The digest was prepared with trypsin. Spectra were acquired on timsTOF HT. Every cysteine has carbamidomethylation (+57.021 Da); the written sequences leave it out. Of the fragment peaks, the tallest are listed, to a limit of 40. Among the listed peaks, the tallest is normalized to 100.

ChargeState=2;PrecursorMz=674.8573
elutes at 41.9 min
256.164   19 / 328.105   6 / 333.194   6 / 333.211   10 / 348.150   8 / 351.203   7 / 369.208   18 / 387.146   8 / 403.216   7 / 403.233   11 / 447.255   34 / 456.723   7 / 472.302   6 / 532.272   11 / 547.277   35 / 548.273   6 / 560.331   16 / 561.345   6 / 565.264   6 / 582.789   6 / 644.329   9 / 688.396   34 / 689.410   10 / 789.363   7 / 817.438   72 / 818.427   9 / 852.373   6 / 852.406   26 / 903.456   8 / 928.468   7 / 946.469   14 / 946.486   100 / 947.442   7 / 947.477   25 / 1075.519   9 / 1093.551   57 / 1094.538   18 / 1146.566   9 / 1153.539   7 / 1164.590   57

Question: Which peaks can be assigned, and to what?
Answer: y3 = 333.211, y4 = 447.255, y5 = 560.331, y6 = 688.396, y7 = 817.438, y8 = 946.486, y9 = 1093.551, y9(2+) = 547.277, y10 = 1164.590, y10(2+) = 582.789, b3 = 256.164, b4 = 403.233, b5 = 532.272, b7 = 789.363, y8-18 = 928.468, y10-18 = 1146.566, internal EEQ = 387.146

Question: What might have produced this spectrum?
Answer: ALAFEEQINSVK
Posterior probability: 99%

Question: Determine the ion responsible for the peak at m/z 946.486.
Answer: Peak m/z 946.486 -> y8: the last 8 residues (EEQINSVK), charge 1+.

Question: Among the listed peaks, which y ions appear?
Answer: y3, y4, y5, y6, y7, y8, y9 and y10.

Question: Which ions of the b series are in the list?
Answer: b3, b4, b5 and b7.

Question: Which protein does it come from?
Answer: Indolepyruvate oxidoreductase subunit IorA (NEF87_005012, A0ABY6I2C8), residues 321 to 332.